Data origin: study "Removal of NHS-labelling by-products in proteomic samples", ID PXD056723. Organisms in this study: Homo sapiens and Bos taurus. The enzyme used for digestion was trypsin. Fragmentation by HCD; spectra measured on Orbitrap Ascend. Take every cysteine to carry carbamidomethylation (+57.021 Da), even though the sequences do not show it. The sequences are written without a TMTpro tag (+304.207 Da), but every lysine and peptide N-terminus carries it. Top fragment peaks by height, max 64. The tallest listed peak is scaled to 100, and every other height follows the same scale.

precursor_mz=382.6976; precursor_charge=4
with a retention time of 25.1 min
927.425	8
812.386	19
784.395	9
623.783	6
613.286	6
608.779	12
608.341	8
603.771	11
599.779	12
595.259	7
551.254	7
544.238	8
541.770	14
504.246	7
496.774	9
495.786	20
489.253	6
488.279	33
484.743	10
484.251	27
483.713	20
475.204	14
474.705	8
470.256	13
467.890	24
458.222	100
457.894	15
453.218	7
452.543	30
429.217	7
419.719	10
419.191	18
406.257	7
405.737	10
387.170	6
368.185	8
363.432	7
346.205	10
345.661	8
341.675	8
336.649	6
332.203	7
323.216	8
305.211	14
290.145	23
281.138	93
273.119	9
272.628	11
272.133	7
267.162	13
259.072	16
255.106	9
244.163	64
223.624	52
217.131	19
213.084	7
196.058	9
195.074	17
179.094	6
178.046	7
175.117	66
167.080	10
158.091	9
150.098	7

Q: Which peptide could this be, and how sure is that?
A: TREFEDRDR [secure, 99%]

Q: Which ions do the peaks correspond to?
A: 281.138 (y4^2+), 175.117 (y1), 223.624 (y3^2+), 484.251 (b5^2+), 290.145 (y2), 483.713 (y7^2+), 419.191 (y6^2+), 475.204 (y7-NH3^2+), 541.770 (b6^2+), 305.211 (cleaved tag), 272.628 (y4-NH3^2+), 346.205 (b3^2+), 158.091 (y1-NH3), 273.119 (y2-NH3), 345.661 (y5^2+), 544.238 (y4-NH3), 474.705 (y7-H2O^2+), 406.257 (b1), 272.133 (y2-H2O), 429.217 (y3-NH3), 336.649 (y5-H2O^2+)

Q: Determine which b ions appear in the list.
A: b1, b3, b5 and b6.

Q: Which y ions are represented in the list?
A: y1, y2, y3, y4, y5, y6 and y7.